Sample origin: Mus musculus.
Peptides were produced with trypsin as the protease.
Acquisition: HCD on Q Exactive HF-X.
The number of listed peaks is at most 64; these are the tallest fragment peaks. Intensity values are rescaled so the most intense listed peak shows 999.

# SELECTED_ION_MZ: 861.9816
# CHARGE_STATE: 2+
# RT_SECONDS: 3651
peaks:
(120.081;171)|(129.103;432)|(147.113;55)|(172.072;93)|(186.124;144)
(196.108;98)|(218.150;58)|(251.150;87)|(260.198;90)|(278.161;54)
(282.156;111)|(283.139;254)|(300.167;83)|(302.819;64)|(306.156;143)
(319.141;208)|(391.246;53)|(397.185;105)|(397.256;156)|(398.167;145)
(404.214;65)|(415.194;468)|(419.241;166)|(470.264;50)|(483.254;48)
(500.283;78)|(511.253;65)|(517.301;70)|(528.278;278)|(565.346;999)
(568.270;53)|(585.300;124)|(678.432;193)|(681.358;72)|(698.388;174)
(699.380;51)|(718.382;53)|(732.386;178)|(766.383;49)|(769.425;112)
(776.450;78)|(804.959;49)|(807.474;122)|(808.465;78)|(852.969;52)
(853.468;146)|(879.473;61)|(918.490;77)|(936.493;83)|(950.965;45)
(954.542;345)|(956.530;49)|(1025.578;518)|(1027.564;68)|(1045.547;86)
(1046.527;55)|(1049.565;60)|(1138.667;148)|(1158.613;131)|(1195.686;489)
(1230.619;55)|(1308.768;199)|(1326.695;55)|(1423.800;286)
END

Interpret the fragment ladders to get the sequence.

With m/z 861.9816 and charge 2+, the precursor has a neutral mass of 1721.949 Da.

y fragments, read from the C-terminus, starting with one water and one proton (19.018):
y1 147.113: +128.095 = K
y2 260.198: +113.085 = L/I
y3 397.256: +137.058 = H
y5 565.346: +168.090 = a gap that may be A + P (this step gives no order)
y6 678.432: +113.086 = L/I
y7 807.474: +129.042 = E
y8 954.542: +147.068 = F
y9 1025.578: +71.036 = A
y10 1138.667: +113.089 = L/I
y11 1195.686: +57.019 = G
y12 1308.768: +113.082 = L/I
y13 1423.800: +115.032 = D
From the final y ion to the whole peptide (MH+): 299.16 = a gap that may be L/I + W (this step gives no order)

Beginning at a proton (1.007), read the b ions from the N-terminus:
b2 172.072: +171.065 = a gap that may be G + N (this step gives no order)
b3 300.167: +128.095 = K
b4 415.194: +115.027 = D
b5 528.278: +113.084 = L/I
b6 585.300: +57.022 = G
b7 698.388: +113.088 = L/I
b8 769.425: +71.037 = A
b ion 1158.613: +389.188 = an unresolved gap
b ion 1326.695: +168.082 = a gap that may be A + P (this step gives no order)
Whole peptide (MH+, less water) minus the last b ion: 378.25 = an unresolved gap

Partial sequence: {171.065}KDLGLAFEL{168.082}HLK. L = Leu or Ile.

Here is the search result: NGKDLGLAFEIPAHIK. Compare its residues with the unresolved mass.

NG accounts for the 171.065 gap (calc. 171.064).
PA accounts for the 168.082 gap (calc. 168.090).
Peptide mass: 1721.946 Da (calculated).

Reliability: 99%
Peak identities: immonium F at 120.081, y1-H2O at 129.103, y1 at 147.113, b2 at 172.072, GK internal at 186.124, HI internal at 251.150, y2 at 260.198, b3-H2O at 282.156, b3-NH3 at 283.139, b3 at 300.167, PAH internal at 306.156, b4-H2O at 397.185, y3 at 397.256, b4-NH3 at 398.167, b4 at 415.194, IPAH internal at 419.241, a5 at 500.283, b5-NH3 at 511.253, b5 at 528.278, y5 at 565.346, b6-NH3 at 568.270, b6 at 585.300, y6 at 678.432, b7-NH3 at 681.358, b7 at 698.388, b14++ at 732.386, b8 at 769.425, y14++ at 776.450, y15++ at 804.959, y7 at 807.474, precursor-H2O++ at 852.969, precursor-NH3++ at 853.468, y8 at 954.542, y9 at 1025.578, y10 at 1138.667, b11 at 1158.613, y11 at 1195.686, y12 at 1308.768, b13 at 1326.695, y13 at 1423.800